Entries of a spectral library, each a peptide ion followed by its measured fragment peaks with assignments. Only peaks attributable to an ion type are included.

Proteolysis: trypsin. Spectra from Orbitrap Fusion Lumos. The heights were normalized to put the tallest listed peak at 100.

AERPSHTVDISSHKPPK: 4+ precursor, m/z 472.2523
    110.0711=77 (imm. H)
    129.1020=77 (y1-H2O)
    130.0860=13 (y1-NH3)
    147.1124=23 (y1)
    226.1537=16 (y2-H2O)
    244.1642=35 (y2)
    316.1476=15 (internal TVD)
    323.2069=25 (y3-H2O)
    339.6676=29 (b6²⁺)
    341.2170=80 (y3)
    381.1881=35 (b7-H2O²⁺)
    390.1938=25 (b7²⁺)
    447.2641=11 (y8²⁺)
    469.3153=11 (y4)
    541.2703=38 (b5)
    544.7788=11 (b10-H2O²⁺)
    588.2893=18 (b11-H2O²⁺)
    650.3347=100 (a6)
    678.3366=17 (b6)
    780.4236=15 (y7)
    975.4652=49 (b9-H2O)
    993.4701=96 (b9)
    1527.7605=32 (b14-H2O)
Probability correct: 0.99

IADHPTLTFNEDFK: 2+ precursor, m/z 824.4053
    110.0710=57 (imm. H)
    120.0805=26 (imm. F)
    129.1019=22 (y1-H2O)
    130.0861=16 (y1-NH3)
    147.1125=27 (y1)
    181.0967=4 (internal PT-H2O)
    185.1275=4 (b2)
    199.1071=5 (internal PT)
    225.0977=26 (internal DH-CO)
    235.1192=11 (internal HP)
    244.0930=7 (internal NE)
    253.0925=20 (internal DH)
    262.1181=4 (internal FN)
    276.1694=4 (y2-H2O)
    294.1804=58 (y2)
    300.1541=5 (b3)
    324.1293=15 (internal ADH)
    359.1198=5 (internal NED)
    409.2168=69 (a4)
    413.2379=5 (internal PTLT)
    437.2131=42 (b4)
    520.2380=5 (y4-H2O)
    538.2480=7 (y4)
    617.3021=5 (b6-H2O)
    635.3199=7 (b6)
    652.2900=16 (y5)
    665.8156=8 (y11-H2O²⁺)
    674.8241=8 (y11²⁺)
    730.3873=5 (b7-H2O)
    748.3919=8 (b7)
    799.3599=20 (y6)
    831.4329=8 (b8-H2O)
    849.4493=8 (b8)
    900.4055=26 (y7)
    978.5000=5 (b9-H2O)
    996.5131=7 (b9)
    1013.4906=15 (y8)
    1096.5331=4 (y9-H2O)
    1110.5629=6 (b10)
    1114.5343=16 (y9)
    1193.5892=7 (y10-H2O)
    1211.5911=100 (y10)
    1239.5957=4 (b11)
    1354.6147=14 (b12)
    1647.7971=35 (precursor)
Probability correct: 0.99

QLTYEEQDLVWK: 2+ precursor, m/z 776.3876
    101.0708=10 (a1)
    129.1022=10 (y1-H2O)
    130.0861=14 (y1-NH3)
    136.0755=73 (imm. Y)
    147.1126=25 (y1)
    159.0914=33 (imm. W)
    214.1547=87 (a2)
    224.1388=21 (b2-H2O)
    225.1224=17 (b2-NH3)
    237.1230=32 (internal TY-CO)
    242.1494=32 (b2)
    244.0927=7 (internal QD)
    265.1180=20 (internal TY)
    293.1124=17 (internal YE)
    316.1642=15 (y2-NH3)
    325.1866=18 (b3-H2O)
    326.1701=30 (b3-NH3)
    333.1914=100 (y2)
    343.1976=16 (b3)
    355.1223=11 (internal EQD-H2O)
    357.1766=11 (internal QDL)
    373.1345=10 (internal EQD)
    394.1599=10 (internal TYE)
    432.2600=30 (y3)
    456.2409=7 (internal QDLV)
    486.2182=9 (internal EQDL)
    489.2343=7 (b4-NH3)
    502.1776=11 (internal EEQD)
    545.3442=26 (y4)
    617.2917=8 (b5-H2O)
    618.2798=6 (b5-NH3)
    660.3714=16 (y5)
    746.3337=10 (b6-H2O)
    771.4077=7 (y6-NH3)
    788.4254=18 (y6)
    917.4707=41 (y7)
    989.4194=44 (b8-H2O)
    1028.4950=16 (y8-H2O)
    1046.5110=45 (y8)
    1102.4999=29 (b9-H2O)
    1201.5707=22 (b10-H2O)
    1209.5754=33 (y9)
    1310.6241=43 (y10)
Probability correct: 0.99

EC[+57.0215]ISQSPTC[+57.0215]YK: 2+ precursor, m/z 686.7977
    101.0709=21 (imm. Q)
    129.1021=21 (y1-H2O)
    130.0863=7 (y1-NH3)
    147.1127=23 (y1)
    262.0856=11 (a2)
    272.0699=63 (b2-H2O)
    290.0802=63 (b2)
    303.1300=7 (internal SQS)
    310.1752=13 (y2)
    359.1385=9 (internal PTC[+57.0215])
    385.1544=17 (b3-H2O)
    470.2054=31 (y3)
    472.1856=12 (b4-H2O)
    571.2526=12 (y4)
    650.2927=7 (y5-H2O)
    668.3065=71 (y5)
    737.3287=9 (y6-H2O)
    755.3384=77 (y6)
    866.3718=22 (y7-NH3)
    883.3967=14 (y7)
    953.4067=10 (y8-NH3)
    970.4294=100 (y8)
    1083.5115=36 (y9)
Probability correct: 0.99